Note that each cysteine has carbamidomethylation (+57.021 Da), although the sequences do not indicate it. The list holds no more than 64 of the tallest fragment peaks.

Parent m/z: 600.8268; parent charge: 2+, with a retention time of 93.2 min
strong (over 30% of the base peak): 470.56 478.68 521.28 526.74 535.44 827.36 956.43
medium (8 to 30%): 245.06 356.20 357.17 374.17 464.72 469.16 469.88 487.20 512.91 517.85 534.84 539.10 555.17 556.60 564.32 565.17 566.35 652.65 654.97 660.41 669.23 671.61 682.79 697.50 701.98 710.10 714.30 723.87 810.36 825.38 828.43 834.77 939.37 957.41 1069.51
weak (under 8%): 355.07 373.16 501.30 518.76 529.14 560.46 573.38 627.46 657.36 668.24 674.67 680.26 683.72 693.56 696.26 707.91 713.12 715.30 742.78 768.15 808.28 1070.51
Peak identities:
ion	m/z
y3	374.17
y7	828.43
b3	373.16
b7	827.36
b9	1069.51
b9^2	535.44
b3-H2O	355.07
b4-H2O	469.16
b6-H2O	696.26
b7-NH3	810.36
b8-NH3	939.37
b2 or y2	245.06
y3-H2O or b3-NH3	356.20
y8^2 or b8^2	478.68
b4 or y4	487.20
b6 or y6	714.30
y8 or b8	956.43
b9 isotope	1070.51
Best match: DEKNINIELL (confidence 0.98)
PTMs: none
Precursor mass error: -0.6 ppm
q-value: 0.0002
From protein: PX domain-containing protein C1450.12 (SPCC1450.12, Q9Y7N9)
Measured neutral mass: 1199.639 Da
Residues the ladder does not order: D1-K3, N4-I7, E8-L9

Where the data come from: The sample originates from Schizosaccharomyces pombe OY26. The sample: strain: oy26; material: whole cell lysate; extract: in-gel digest with AspN. Digestion enzyme: Asp-N. Recorded with CID fragmentation (instrument: LTQ Orbitrap Elite). The fragment scans are low resolution (about ±0.5 m/z).